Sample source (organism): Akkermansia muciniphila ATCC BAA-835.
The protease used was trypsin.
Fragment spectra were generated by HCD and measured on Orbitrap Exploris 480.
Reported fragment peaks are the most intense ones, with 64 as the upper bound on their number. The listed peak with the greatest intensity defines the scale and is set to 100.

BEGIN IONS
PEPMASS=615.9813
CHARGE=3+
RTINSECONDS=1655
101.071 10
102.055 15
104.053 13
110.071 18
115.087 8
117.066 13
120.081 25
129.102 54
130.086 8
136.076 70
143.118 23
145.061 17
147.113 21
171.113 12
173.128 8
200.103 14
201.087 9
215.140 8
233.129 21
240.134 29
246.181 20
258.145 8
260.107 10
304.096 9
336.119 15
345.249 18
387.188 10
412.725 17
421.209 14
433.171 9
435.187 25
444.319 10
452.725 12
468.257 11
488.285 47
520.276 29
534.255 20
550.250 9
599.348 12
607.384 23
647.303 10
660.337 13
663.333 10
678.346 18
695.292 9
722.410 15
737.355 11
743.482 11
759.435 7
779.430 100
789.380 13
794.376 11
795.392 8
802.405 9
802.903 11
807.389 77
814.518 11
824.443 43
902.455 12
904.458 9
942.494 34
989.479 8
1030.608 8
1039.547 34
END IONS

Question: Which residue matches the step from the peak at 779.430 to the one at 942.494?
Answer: The match is tyrosine (Y): gap 163.064, residue mass 163.063.

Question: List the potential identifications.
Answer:
1. GSLEKYEPYGDYVVVK (confidence 99%)

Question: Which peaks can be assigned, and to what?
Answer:
| m/z | ion |
|---|---|
| 779.430 | y7 |
| 807.389 | b7 |
| 136.076 | imm Y |
| 129.102 | y1-18 |
| 1039.547 | y9 |
| 942.494 | y8 |
| 240.134 | b3-18 |
| 520.276 | y9^2+ |
| 435.187 | int(GDYV) |
| 607.384 | y5 |
| 147.113 | y1 |
| 534.255 | b9^2+ |
| 246.181 | y2 |
| 678.346 | b6 |
| 345.249 | y3 |
| 145.061 | b2 |
| 102.055 | imm E |
| 336.119 | int(YGD) |
| 722.410 | y6 |
| 421.209 | int(EKY) |
| 117.066 | a2 |
| 660.337 | b6-18 |
| 789.380 | b7-18 |
| 452.725 | b8^2+ |
| 444.319 | y4 |
| 387.188 | b4 |
| 550.250 | int(EKYE) |
| 433.171 | int(PYGD) |
| 173.128 | y3^2+ |
| 130.086 | y1-17 |
| 258.145 | b3 |

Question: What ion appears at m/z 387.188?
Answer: The annotation at m/z 387.188 is b4, which stands for the first 4 residues (GSLE), charge 1+.

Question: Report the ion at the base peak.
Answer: What appears at m/z 779.430 is y7, namely the last 7 residues (GDYVVVK), charge 1+.